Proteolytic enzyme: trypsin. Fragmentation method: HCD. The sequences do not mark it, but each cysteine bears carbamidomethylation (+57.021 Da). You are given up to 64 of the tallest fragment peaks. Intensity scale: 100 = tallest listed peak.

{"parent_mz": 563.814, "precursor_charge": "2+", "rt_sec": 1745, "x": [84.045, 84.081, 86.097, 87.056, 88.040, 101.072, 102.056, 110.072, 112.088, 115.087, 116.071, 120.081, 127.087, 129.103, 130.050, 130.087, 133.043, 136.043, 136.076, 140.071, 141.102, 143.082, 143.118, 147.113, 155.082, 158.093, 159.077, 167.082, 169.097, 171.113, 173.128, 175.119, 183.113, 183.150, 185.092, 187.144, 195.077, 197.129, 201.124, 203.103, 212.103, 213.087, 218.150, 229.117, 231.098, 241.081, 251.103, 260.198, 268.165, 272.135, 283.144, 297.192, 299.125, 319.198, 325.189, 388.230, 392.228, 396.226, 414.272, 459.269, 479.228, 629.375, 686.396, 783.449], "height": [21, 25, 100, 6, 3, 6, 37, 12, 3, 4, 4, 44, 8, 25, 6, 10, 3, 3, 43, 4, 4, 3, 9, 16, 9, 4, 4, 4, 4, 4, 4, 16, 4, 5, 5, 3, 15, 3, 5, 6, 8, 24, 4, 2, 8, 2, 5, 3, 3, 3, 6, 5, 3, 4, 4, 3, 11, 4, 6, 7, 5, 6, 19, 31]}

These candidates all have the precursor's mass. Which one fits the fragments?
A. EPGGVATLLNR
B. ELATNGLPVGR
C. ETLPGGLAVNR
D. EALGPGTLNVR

Best fit: C

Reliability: high, 99%
Annotation: Imm-E-H2O 84.045, Imm-L/I 86.097, Imm-N 87.056, a1 102.056, Imm-R-NH3 112.088, int. PG-CO 127.087, int. GL-CO 143.118, int. PG 155.082, y1-NH3 158.093, int. GL 171.113, y1 175.119, a2 203.103, int. PGG 212.103, b2-H2O 213.087, b2 231.098, int. LPG 268.165, y2-NH3 272.135, int. LPGG 325.189, y3 388.230, y8++ 392.228, int. PGGLA 396.226, y4 459.269, y6 629.375, y7 686.396, y8 783.449